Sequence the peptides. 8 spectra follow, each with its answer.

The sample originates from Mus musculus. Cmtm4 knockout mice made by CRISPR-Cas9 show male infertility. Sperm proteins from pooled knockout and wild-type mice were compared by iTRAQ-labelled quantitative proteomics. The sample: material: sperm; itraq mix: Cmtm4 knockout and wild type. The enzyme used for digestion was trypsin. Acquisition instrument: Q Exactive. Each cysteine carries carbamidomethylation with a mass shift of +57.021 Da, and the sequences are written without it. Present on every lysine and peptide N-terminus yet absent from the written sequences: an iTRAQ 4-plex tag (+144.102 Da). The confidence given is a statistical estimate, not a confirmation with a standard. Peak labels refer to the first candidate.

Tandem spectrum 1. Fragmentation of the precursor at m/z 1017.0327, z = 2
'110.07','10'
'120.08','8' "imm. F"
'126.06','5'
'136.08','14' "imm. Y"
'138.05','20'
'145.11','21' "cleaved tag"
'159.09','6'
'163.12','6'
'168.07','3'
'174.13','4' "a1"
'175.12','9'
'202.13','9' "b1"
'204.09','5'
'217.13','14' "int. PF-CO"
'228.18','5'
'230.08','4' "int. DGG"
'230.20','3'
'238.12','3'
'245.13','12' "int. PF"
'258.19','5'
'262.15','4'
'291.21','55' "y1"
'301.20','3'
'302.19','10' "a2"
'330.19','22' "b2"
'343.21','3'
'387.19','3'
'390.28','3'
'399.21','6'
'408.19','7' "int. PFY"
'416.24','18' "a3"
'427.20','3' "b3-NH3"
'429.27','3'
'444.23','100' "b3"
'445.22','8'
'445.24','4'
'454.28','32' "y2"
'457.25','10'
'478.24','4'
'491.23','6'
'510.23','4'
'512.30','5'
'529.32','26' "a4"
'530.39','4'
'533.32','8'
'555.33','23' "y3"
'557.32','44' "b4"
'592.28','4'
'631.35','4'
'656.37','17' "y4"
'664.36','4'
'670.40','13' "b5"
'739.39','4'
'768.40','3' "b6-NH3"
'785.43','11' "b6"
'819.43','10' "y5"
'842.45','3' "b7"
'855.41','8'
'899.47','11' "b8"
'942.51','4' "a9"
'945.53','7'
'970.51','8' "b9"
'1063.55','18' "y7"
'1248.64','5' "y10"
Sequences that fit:
1. GQNILDGGAPFYTTYK, 0.99
Elemental formula: C88[13C]6H141N21[15N]2O27 | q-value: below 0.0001 | Protein match: Alpha-methylacyl-CoA racemase (Amacr, O09174) | Position in protein: 208-223 | Protein's organism: Mus musculus

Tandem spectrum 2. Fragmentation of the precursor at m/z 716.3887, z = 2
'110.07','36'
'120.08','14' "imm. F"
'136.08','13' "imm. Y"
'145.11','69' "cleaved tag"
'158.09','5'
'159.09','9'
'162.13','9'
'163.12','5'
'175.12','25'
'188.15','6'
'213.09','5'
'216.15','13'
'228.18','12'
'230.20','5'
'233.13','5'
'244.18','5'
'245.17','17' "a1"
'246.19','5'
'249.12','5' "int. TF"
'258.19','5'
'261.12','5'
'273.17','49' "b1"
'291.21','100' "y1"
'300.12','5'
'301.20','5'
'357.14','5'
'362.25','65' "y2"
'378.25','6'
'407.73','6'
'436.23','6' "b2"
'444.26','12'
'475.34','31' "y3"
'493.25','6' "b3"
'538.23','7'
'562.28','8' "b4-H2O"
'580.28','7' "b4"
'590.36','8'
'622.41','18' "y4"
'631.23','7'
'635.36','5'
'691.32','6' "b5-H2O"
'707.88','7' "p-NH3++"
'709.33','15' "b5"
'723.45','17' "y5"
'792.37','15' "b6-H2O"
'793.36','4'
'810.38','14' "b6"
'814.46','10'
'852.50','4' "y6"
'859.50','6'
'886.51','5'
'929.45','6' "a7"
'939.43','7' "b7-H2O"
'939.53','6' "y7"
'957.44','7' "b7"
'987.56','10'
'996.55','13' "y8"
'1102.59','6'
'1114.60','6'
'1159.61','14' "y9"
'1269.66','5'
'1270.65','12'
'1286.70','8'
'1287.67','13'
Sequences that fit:
1. QYGSETFLAK, 0.99
Elemental formula: C60[13C]6H102N14[15N]2O19 | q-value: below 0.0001

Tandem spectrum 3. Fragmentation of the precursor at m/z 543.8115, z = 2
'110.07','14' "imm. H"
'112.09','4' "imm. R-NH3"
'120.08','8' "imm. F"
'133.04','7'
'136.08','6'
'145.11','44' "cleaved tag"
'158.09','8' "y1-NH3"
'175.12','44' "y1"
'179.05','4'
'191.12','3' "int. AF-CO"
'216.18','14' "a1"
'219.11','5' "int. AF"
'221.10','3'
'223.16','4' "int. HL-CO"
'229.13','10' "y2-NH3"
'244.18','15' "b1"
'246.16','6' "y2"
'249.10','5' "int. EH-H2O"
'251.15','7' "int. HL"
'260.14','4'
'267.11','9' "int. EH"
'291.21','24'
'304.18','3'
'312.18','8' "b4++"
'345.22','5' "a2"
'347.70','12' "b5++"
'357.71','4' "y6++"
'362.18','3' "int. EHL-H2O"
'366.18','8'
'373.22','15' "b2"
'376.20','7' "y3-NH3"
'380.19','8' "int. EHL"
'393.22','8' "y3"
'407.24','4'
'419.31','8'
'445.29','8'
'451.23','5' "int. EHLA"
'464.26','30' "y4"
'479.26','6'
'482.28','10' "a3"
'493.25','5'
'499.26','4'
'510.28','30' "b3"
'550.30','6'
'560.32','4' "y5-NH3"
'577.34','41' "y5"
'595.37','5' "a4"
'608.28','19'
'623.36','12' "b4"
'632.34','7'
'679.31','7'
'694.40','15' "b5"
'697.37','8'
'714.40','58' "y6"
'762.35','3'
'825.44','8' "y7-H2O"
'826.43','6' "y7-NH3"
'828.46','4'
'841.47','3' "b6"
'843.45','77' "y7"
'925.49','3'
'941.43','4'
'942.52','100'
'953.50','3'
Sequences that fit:
1. VEHLAFAR, 0.99
Elemental formula: C47[13C]3H79N14[15N]O12 | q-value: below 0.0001 | Protein match: Prominin-2 (Prom2, Q3UUY6) | Position in protein: 36-43 | Protein's organism: Mus musculus

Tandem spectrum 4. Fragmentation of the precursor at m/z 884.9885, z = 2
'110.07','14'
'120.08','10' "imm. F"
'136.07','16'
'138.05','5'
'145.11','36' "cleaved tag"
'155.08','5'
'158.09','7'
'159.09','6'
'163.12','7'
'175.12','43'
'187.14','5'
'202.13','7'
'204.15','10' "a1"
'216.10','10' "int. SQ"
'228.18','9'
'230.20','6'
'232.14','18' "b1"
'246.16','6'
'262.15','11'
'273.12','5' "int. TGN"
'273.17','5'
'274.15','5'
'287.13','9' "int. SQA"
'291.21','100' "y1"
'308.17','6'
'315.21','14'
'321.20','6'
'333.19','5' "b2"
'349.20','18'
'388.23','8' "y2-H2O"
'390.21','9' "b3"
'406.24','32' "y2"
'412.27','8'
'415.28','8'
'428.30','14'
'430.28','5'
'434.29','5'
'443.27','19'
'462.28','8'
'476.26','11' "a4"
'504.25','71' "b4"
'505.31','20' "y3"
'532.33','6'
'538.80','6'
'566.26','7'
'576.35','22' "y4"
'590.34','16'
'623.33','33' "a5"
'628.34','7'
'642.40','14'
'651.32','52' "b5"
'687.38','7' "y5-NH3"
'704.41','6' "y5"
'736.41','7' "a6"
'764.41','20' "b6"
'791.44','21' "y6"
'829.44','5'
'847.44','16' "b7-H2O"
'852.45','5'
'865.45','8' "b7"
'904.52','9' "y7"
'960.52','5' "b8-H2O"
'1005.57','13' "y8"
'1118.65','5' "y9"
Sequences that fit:
1. STGNFLTLSQAVDK, 0.99
Elemental formula: C72[13C]6H129N19[15N]2O25 | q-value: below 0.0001 | Protein match: Leucine--tRNA ligase, cytoplasmic (Lars1, Q8BMJ2) | Position in protein: 722-735 | Protein's organism: Mus musculus

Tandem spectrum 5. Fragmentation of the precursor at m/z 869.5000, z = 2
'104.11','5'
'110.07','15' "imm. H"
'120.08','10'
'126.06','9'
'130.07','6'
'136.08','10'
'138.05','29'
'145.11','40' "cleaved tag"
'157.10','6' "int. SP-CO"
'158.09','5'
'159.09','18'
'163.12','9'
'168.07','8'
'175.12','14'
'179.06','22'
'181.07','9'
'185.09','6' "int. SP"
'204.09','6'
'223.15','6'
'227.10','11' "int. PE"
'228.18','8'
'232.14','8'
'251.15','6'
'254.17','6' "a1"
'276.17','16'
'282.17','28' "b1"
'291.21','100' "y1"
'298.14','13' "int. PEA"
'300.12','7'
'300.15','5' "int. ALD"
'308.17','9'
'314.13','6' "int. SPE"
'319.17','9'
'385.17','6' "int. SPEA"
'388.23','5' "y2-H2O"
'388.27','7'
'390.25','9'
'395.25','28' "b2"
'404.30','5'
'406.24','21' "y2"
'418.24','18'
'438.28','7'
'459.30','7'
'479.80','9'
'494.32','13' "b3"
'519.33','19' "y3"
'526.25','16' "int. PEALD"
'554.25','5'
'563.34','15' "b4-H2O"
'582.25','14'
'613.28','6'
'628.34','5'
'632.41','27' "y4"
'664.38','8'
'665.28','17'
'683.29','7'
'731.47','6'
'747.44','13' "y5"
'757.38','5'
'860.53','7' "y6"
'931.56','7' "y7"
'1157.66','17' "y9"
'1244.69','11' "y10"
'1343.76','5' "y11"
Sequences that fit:
1. HLVSPEALDLLDK, 0.99
Elemental formula: C73[13C]6H132N18[15N]2O23 | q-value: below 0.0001

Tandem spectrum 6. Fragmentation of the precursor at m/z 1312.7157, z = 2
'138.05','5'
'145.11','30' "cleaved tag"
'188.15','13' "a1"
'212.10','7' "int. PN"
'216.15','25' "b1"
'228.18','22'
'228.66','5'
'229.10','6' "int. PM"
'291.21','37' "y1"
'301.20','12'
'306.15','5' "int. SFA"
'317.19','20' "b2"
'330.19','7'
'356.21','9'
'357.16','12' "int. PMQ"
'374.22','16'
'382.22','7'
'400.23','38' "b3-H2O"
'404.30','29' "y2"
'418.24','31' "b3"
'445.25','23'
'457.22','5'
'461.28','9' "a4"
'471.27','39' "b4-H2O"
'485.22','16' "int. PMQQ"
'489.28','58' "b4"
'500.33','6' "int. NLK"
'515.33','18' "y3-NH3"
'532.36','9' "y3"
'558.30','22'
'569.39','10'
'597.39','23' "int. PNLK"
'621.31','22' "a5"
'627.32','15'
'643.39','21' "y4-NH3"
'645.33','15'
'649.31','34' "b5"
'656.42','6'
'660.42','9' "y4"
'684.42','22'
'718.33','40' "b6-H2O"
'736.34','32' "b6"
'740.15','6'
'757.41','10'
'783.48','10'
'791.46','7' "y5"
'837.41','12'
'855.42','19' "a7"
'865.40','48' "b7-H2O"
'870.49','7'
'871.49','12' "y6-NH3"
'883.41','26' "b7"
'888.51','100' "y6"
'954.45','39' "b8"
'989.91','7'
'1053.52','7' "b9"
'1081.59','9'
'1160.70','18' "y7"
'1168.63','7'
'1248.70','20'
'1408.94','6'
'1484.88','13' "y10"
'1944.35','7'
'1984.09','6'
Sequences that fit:
1. ATTACSFAVSPNLKPMQQIK, 0.99
Elemental formula: C107[13C]9H194N29[15N]3O32S2 | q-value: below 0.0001

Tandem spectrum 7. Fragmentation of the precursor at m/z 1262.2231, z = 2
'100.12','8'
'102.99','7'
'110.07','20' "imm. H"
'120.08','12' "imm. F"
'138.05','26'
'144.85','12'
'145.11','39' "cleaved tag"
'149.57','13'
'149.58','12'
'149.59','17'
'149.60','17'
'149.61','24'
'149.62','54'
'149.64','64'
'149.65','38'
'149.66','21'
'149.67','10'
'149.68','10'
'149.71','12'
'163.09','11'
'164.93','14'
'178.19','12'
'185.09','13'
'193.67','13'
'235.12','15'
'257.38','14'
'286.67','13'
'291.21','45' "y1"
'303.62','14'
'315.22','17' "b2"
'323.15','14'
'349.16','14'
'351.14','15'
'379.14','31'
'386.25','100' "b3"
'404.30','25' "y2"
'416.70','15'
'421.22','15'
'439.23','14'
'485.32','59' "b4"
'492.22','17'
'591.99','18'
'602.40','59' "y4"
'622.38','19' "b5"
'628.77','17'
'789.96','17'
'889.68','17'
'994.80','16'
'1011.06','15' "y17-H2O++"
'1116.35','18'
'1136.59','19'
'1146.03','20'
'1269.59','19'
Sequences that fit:
1. GIAVHPELFSIDNGLLTPTLK, 0.90
Elemental formula: C111[13C]6H191N27[15N]2O32 | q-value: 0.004 | Protein match: Long-chain-fatty-acid--CoA ligase 1 (Acsl1, P41216) | Position in protein: 656-676 | Protein's organism: Mus musculus

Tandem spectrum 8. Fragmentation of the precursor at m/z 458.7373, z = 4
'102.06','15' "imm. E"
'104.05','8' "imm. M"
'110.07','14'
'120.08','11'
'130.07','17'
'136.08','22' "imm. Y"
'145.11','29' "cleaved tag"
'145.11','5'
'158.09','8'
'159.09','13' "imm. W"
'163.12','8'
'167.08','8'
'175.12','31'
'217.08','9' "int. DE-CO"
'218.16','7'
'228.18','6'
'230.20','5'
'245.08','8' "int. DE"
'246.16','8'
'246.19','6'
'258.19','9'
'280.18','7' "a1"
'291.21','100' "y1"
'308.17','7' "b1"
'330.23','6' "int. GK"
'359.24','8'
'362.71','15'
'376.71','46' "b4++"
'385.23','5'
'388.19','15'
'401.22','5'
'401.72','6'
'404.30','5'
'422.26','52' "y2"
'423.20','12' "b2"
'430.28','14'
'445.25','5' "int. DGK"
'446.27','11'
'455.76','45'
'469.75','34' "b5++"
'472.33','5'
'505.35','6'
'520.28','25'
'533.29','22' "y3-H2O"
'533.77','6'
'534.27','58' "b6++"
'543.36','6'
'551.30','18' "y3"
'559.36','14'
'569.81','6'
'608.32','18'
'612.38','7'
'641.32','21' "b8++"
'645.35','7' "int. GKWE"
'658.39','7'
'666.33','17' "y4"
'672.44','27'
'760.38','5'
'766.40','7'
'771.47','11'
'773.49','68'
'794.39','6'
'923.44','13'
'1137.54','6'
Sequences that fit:
1. YDGKWEVDEMK, 0.99
Elemental formula: C74[13C]9H126N17[15N]3O24S | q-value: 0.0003 | Protein match: Calnexin (Canx, P35564) | Position in protein: 101-111 | Protein's organism: Mus musculus